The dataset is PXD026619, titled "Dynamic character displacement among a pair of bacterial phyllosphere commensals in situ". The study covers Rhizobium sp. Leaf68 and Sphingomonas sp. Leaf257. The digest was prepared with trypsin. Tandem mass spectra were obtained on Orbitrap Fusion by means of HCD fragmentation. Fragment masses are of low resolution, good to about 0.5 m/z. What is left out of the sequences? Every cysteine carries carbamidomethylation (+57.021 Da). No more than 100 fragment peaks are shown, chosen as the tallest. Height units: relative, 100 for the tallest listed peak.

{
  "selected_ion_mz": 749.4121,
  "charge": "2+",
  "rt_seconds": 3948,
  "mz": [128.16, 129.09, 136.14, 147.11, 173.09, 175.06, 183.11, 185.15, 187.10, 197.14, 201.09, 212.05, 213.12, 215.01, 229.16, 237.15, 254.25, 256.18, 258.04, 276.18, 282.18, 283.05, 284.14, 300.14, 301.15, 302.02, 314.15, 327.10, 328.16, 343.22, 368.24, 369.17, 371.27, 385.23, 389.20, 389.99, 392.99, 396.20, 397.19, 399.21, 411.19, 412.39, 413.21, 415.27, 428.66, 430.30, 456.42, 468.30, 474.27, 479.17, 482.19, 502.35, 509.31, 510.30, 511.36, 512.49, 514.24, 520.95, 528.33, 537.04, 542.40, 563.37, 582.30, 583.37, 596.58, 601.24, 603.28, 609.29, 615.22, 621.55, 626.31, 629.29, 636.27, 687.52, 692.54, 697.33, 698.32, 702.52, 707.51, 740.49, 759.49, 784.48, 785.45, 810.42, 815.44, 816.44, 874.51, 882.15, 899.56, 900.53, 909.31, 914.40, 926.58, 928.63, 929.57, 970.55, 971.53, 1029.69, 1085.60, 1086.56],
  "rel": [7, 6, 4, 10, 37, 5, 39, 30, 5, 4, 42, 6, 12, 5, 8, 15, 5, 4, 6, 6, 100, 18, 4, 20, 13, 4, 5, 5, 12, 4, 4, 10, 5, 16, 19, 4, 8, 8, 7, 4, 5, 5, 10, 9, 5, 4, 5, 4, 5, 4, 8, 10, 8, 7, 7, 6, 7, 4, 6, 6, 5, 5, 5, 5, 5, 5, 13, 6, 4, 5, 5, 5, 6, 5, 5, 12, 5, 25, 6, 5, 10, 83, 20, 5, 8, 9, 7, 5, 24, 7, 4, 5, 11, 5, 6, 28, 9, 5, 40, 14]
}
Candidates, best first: {"VTVIDADPNAIIEK": "confident, 99%"}
Modified residues: none
Chemical formula: C66H112N16O23
Precursor error: +0.7 ppm
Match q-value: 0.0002
Order not fixed by the main ion series: V1-T2, N9-A10
Marked peaks:
- b3-H2O, 282.18
- y7, 784.48
- b2, 201.09
- y10, 1085.60
- b2-H2O, 183.11
- a2, 173.09
- y9, 970.55
- y8, 899.56
- y7 13C, 785.45
- b3, 300.14
- y3, 389.20
- a4, 385.23
- y10 13C, 1086.56
- y4, 502.35
- y1, 147.11
- b4, 413.21
- y9 13C, 971.53
- y7++, 392.99
- y8 13C, 900.53
- y2, 276.18
- b5, 528.33
- y6, 687.52
- y3-H2O, 371.27